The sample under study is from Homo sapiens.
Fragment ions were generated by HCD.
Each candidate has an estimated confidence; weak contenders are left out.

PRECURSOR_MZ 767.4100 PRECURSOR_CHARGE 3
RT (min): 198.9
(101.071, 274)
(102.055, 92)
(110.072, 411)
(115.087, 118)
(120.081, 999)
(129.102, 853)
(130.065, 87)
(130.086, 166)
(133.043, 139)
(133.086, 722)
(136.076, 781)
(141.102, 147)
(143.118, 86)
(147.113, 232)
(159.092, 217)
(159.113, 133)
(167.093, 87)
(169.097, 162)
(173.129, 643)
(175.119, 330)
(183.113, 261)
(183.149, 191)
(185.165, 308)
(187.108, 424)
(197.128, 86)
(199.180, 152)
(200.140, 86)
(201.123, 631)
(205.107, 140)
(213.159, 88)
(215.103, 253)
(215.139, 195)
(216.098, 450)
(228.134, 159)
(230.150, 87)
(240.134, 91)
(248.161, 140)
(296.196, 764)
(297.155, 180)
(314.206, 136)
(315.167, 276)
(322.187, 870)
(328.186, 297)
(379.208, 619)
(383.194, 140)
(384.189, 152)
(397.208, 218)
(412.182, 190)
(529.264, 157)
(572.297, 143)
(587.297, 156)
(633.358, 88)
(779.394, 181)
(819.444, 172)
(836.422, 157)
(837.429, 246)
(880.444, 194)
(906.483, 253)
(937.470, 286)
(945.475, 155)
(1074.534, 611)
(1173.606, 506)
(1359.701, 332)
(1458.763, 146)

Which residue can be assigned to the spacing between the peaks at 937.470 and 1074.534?
gap=137.064; residue=histidine (H); residue mass=137.059

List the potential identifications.
LSLVDVSQVSVVHTLQTDFRG - confident

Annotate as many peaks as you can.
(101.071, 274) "Imm-Q"
(102.055, 92) "unknown"
(110.072, 411) "Imm-H"
(115.087, 118) "unknown"
(120.081, 999) "Imm-F"
(129.102, 853) "unknown"
(130.065, 87) "unknown"
(130.086, 166) "unknown"
(133.043, 139) "unknown"
(133.086, 722) "unknown"
(136.076, 781) "unknown"
(141.102, 147) "unknown"
(143.118, 86) "unknown"
(147.113, 232) "unknown"
(159.092, 217) "unknown"
(159.113, 133) "unknown"
(167.093, 87) "unknown"
(169.097, 162) "unknown"
(173.129, 643) "a2"
(175.119, 330) "unknown"
(183.113, 261) "b2-H2O"
(183.149, 191) "unknown"
(185.165, 308) "unknown"
(187.108, 424) "unknown"
(197.128, 86) "unknown"
(199.180, 152) "unknown"
(200.140, 86) "unknown"
(201.123, 631) "b2"
(205.107, 140) "unknown"
(213.159, 88) "unknown"
(215.103, 253) "unknown"
(215.139, 195) "unknown"
(216.098, 450) "unknown"
(228.134, 159) "unknown"
(230.150, 87) "unknown"
(240.134, 91) "unknown"
(248.161, 140) "unknown"
(296.196, 764) "b3-H2O"
(297.155, 180) "internal-VSQ-H2O"
(314.206, 136) "b3"
(315.167, 276) "internal-VSQ"
(322.187, 870) "unknown"
(328.186, 297) "internal-LVD"
(379.208, 619) "y3"
(383.194, 140) "unknown"
(384.189, 152) "unknown"
(397.208, 218) "unknown"
(412.182, 190) "unknown"
(529.264, 157) "unknown"
(572.297, 143) "unknown"
(587.297, 156) "y10^2+"
(633.358, 88) "unknown"
(779.394, 181) "unknown"
(819.444, 172) "unknown"
(836.422, 157) "y7"
(837.429, 246) "y15^2+"
(880.444, 194) "unknown"
(906.483, 253) "unknown"
(937.470, 286) "y8"
(945.475, 155) "unknown"
(1074.534, 611) "y9"
(1173.606, 506) "y10"
(1359.701, 332) "y12"
(1458.763, 146) "y13"

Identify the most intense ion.
Ion Imm-F is the peak at m/z 120.081: the immonium ion of phenylalanine.